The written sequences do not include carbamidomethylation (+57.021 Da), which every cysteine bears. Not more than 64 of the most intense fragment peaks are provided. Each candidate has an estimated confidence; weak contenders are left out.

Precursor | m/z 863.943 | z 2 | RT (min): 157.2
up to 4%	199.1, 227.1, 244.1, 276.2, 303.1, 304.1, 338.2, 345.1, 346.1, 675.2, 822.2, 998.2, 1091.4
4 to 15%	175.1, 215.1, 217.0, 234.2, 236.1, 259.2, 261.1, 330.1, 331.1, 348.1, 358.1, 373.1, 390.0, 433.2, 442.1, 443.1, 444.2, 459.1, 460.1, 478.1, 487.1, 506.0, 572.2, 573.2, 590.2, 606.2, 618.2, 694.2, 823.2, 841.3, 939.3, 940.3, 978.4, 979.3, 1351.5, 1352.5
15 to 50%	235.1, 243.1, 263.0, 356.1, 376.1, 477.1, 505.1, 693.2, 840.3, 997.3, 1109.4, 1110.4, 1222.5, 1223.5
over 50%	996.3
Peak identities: {"175.1": "y1", "276.2": "y2", "390.0": "y3", "477.1": "y4", "606.2": "y5", "693.2": "y6", "840.3": "y7", "939.3": "y8", "996.3": "y9", "1109.4": "y10", "1222.5": "y11", "1351.5": "y12", "263.0": "b2", "376.1": "b3", "505.1": "b4", "618.2": "b5", "373.1": "y3-NH3", "459.1": "y4-H2O", "460.1": "y4-NH3", "675.2": "y6-H2O", "822.2": "y7-H2O", "823.2": "y7-NH3", "978.4": "y9-H2O", "979.3": "y9-NH3", "1091.4": "y10-H2O", "358.1": "b3-H2O", "487.1": "b4-H2O", "235.1": "a2", "348.1": "a3", "590.2": "a5", "478.1": "y4 iso1", "506.0": "b4 iso1", "694.2": "y6 iso1", "841.3": "y7 iso1", "940.3": "y8 iso1", "997.3": "y9 iso1", "1110.4": "y10 iso1", "1223.5": "y11 iso1", "1352.5": "y12 iso1"}
Peptide matches:
* N[Deamidated]FLELLGVFSESNTR: 99%
Molecular formula: C77H119N19O26 | Theoretical neutral mass: 1725.8574 Da | Share of listed intensity explained: 80% | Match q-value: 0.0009 | Source protein: Putative major head protein (ORF122, F1D1E5) | Residues: 24-38 | Order not shown by the fragments: N1-F2

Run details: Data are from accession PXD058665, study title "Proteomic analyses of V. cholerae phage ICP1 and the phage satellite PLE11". The study covers Vibrio cholerae O1 biovar El Tor str. N16961 and Vibrio phage ICP1_2006_E. Recorded for this sample: strain: ICP1_2006_Dha_E deltaCRISPR deltacas2-3; material: purified ICP1 virions; genotype: PLE-negative host; treatment: infection with ICP1_2006_Dha_E deltaCRISPR deltacas2-3 at MOI 2.5. The enzyme used for digestion was trypsin. The spectra come from Orbitrap Fusion Lumos, and fragmentation was by HCD. Fragment m/z values are accurate only to about 0.5.